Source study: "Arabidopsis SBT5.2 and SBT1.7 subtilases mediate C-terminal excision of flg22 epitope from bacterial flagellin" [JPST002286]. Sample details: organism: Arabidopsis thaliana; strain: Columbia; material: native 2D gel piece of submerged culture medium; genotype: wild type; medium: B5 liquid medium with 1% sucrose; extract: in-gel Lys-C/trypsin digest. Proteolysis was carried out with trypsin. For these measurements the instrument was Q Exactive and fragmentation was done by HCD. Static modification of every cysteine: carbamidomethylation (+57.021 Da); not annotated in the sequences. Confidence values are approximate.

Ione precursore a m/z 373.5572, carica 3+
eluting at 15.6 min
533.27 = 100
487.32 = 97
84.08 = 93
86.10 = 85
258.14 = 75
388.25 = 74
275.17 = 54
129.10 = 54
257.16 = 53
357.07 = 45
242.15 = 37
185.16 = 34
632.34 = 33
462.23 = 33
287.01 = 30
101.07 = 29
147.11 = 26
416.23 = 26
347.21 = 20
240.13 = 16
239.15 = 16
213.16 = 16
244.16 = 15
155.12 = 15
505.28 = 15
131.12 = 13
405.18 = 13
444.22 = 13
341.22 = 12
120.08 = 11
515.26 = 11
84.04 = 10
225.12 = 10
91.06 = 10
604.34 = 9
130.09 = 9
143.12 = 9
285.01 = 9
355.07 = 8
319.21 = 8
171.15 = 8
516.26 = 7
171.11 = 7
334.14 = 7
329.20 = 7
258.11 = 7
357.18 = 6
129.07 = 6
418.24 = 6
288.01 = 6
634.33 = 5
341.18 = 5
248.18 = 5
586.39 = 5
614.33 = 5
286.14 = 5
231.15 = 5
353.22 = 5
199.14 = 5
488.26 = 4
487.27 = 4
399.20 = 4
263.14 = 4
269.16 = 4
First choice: KFADAVVIQK, 99%
Chemical formula: C52H87N13O14
Calculated monoisotopic mass: 1117.6495 Da
Mass error: +0.2 ppm
Explained intensity: 81%
Observed mass: 1117.650 Da
Order not fixed by the main ion series: K1-A3
Labelled peaks:
* 84.04 = immonium Q-NH3
* 84.08 = immonium K-NH3
* 86.10 = immonium L/I
* 101.07 = immonium Q
* 120.08 = immonium F
* 129.10 = y1-H2O
* 130.09 = y1-NH3
* 143.12 = int(AV-CO)
* 147.11 = y1
* 171.11 = int(AV)
* 171.15 = int(VV-CO)
* 185.16 = int(VI-CO)
* 199.14 = int(VV)
* 213.16 = int(VI)
* 242.15 = int(IQ)
* 244.16 = y4 2+
* 248.18 = a2
* 257.16 = y2-H2O
* 258.11 = int(ADA)
* 258.14 = y2-NH3
* 275.17 = y2
* 286.14 = int(DAV)
* 319.21 = a3
* 329.20 = b3-H2O
* 334.14 = int(FAD)
* 341.22 = int(VIQ)
* 347.21 = b3
* 357.18 = int(ADAV)
* 388.25 = y3
* 405.18 = int(FADA)
* 444.22 = b4-H2O
* 462.23 = b4
* 487.27 = y9-NH3 2+
* 487.32 = y4
* 505.28 = a5
* 515.26 = b5-H2O
* 533.27 = b5
* 586.39 = y5
* 604.34 = a6
* 614.33 = b6-H2O
* 632.34 = b6